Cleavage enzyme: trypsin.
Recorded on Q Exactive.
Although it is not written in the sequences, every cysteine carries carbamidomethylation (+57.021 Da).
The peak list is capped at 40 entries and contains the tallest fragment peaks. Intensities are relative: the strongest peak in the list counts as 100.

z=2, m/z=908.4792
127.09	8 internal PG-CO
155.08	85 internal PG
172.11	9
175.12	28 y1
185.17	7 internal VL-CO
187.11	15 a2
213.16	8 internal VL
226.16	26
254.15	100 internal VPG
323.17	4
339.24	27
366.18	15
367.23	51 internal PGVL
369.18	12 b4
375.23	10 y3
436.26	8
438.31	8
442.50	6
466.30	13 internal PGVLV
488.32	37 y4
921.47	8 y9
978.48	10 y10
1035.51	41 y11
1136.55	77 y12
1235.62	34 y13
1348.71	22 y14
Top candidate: DVPGVLVTGGGSSSDISIR
Reliability: 99%
Other candidates: none close
Calculated mass: 1814.9374 Da; Precursor mass error: +3.5 ppm; Explained intensity: 85%; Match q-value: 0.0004; Measured neutral mass: 1814.944 Da; Order taken from the database: D1-G4, G11-D15, S17-I18